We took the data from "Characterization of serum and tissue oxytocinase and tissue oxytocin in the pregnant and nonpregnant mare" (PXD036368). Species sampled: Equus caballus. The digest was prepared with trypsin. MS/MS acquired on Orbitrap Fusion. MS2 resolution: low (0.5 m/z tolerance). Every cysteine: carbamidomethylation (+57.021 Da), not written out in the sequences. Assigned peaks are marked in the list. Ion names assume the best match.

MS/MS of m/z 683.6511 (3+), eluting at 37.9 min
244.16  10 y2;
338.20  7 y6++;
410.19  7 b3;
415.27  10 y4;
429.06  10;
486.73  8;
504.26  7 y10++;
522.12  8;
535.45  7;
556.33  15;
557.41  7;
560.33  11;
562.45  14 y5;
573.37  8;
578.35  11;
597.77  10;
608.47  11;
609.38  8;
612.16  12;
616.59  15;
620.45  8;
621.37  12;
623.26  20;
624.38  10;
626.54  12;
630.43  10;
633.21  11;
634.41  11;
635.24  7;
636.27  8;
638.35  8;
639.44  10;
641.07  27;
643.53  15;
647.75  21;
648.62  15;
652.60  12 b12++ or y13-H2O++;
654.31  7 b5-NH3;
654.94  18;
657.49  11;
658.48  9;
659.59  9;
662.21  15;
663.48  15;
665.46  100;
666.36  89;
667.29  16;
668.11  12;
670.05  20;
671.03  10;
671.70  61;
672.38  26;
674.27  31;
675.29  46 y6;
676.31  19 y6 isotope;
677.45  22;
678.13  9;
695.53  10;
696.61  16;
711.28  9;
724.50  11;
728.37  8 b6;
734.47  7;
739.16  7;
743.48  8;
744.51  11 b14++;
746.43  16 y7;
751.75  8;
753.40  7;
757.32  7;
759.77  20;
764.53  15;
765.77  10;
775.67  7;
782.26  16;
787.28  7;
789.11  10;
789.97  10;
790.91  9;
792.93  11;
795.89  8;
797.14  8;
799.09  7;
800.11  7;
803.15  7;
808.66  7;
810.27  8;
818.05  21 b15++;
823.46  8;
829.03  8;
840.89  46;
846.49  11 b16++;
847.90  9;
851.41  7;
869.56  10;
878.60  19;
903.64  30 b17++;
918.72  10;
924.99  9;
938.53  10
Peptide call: FFDNFGNLSSSSAIM(ox)GNPK (confidence 0.90)
Modifications: oxidation on M15
Formula: C90H133N23O30S
Calculated mass: 2047.9309 Da
Intensity explained: 16%
Taxon: Equus caballus
Neutral mass: 2047.931 Da